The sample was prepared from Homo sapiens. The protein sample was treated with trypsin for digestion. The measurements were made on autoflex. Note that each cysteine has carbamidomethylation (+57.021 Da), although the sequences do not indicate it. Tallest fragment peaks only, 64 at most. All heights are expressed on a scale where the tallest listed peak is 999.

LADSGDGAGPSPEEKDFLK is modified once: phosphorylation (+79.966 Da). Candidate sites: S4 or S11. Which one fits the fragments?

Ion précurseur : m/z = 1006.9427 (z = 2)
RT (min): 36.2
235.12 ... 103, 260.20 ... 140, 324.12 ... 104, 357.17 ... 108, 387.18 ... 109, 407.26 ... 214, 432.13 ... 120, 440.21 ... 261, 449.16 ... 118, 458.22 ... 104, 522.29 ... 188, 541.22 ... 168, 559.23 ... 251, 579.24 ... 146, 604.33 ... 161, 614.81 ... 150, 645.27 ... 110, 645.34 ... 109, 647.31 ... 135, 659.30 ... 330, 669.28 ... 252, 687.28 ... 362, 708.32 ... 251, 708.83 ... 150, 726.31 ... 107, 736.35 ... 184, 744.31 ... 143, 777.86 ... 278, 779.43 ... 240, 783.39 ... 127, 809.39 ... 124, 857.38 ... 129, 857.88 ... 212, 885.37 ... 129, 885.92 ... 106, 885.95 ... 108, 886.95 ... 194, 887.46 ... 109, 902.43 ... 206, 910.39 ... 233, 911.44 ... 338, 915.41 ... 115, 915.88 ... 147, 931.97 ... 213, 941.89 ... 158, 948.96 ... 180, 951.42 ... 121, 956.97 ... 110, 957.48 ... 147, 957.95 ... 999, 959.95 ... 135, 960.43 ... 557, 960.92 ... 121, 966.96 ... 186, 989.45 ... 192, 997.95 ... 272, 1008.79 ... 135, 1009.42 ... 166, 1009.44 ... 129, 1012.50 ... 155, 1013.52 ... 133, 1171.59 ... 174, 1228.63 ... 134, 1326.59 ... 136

S11 is the site: LADSGDGAGPS(+79.97)PEEKDFLK. Compatible with b6+ at 559.23, b8+ at 687.28 and b9+ at 744.31: S11. Not compatible: S4.

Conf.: 0.99
Fragment assignments: 260.20 (y2+ +LK), 407.26 (y3+ +F), 522.29 (y4+ +D), 779.43 (y6+ +EK), 1326.59 (y11+), 857.38 (y16++), 387.18 (b4+), 559.23 (b6+ +GD), 687.28 (b8+ +GA), 744.31 (b9+ +G), 1171.59 (y10-H3PO4+), 1228.63 (y11-H3PO4+), 614.81 (y11-H3PO4++), 736.35 (y14-H3PO4++), 941.89 (y18-NH3++), 541.22 (b6-H2O+), 669.28 (b8-H2O+), 726.31 (b9-H2O+), 910.39 (b11-H3PO4+), 659.30 (a8+), 957.95 (prec-H3PO4++), 997.95 (prec-H2O++), 857.88 (y16++ isotope)